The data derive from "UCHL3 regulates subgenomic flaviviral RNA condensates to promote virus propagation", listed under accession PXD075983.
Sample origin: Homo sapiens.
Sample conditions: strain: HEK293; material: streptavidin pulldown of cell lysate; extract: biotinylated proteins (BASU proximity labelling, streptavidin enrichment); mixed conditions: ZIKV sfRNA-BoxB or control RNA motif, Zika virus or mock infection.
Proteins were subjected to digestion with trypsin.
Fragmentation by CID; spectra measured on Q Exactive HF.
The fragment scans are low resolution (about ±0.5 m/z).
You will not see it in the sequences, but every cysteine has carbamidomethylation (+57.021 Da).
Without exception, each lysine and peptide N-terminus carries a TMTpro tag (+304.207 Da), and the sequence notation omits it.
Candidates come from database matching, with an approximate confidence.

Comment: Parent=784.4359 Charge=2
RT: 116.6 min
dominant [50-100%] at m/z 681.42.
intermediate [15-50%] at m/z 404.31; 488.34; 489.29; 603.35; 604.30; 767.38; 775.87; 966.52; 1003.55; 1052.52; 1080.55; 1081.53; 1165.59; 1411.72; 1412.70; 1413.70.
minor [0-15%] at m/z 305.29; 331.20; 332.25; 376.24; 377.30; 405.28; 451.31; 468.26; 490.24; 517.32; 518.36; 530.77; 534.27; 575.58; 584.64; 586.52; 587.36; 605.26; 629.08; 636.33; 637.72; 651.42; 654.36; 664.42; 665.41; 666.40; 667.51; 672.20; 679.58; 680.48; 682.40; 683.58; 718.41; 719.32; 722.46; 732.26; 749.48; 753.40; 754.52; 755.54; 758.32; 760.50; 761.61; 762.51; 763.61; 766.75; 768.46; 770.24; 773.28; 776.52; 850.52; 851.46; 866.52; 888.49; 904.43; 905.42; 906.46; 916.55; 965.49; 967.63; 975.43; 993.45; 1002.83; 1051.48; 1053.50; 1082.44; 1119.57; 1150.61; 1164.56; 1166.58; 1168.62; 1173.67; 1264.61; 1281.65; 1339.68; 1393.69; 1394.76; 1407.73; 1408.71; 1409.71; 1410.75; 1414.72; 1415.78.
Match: VLFGEDDSLLR (high, 99%)
Chemical formula: C64[13C]7H115N15[15N]2O22; Error: -0.4 ppm; Explained intensity: 23%; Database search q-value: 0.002; Protein: Ubiquitin carboxyl-terminal hydrolase BAP1 (BAP1, Q92560); Protein's organism: Homo sapiens
Fragment matches: a1 376.24 | b1 404.31 | b1 iso1 405.28 | y4 488.34 | b2 517.32 | y5 603.35 | a3 636.33 | b3 664.42 | y6 718.41 | b5 850.52 | y8 904.43 | b6 965.49 | y9 1051.48 | a7 1052.52 | b7 1080.55 | y10 1164.56 | b10 1393.69